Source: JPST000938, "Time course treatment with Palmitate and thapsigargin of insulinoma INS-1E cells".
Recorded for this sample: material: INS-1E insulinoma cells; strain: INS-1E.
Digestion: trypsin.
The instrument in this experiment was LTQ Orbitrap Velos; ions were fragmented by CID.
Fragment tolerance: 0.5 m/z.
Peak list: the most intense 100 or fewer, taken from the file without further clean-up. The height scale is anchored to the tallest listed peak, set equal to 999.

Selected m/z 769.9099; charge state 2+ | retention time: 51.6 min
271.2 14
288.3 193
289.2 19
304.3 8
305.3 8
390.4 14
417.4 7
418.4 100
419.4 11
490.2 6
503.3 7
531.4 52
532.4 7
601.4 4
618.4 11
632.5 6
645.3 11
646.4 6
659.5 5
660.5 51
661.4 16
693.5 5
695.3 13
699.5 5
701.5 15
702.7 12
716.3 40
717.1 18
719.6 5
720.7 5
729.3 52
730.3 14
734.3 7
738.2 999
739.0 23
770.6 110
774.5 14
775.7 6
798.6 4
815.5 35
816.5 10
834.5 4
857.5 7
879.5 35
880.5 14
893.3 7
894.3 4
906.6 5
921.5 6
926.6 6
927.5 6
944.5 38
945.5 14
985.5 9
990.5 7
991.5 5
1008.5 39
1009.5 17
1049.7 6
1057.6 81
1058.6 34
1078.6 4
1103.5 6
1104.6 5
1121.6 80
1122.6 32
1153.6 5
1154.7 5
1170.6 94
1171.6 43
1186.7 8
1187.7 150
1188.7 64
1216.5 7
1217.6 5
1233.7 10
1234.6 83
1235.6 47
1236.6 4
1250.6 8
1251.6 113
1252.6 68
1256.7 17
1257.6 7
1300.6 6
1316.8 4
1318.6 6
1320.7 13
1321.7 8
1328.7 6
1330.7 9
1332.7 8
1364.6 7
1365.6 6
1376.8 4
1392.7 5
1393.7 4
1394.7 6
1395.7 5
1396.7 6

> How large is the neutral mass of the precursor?
By the relation M = (m/z − 1.00728) × 2, M is 1537.805 Da.

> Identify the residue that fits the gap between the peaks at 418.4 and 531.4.
They sit 113.0 apart, and that matches leucine or isoleucine (L/I) (residue mass 113.1).

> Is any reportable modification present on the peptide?
Yes, the peptide has an iTRAQ 8-plex tag on the N-terminus and oxidation on M5.

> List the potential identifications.
- (itraq8)-LLENM(ox)QSDLR: 99%

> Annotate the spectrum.
288.3: y_2
418.4: b_1
419.4: b_1 M+1
531.4: b_2
532.4: b_2 M+1
660.5: b_3
661.4: b_3 M+1
879.5: y_7
880.5: y_7 M+1
1008.5: y_8
1009.5: y_8 M+1
1121.6: y_9
1122.6: y_9 M+1
1234.6: b_8-NH3
1235.6: b_8-NH3 M+1
1251.6: b_8
1252.6: b_8 M+1

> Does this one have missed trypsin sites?
The peptide contains none.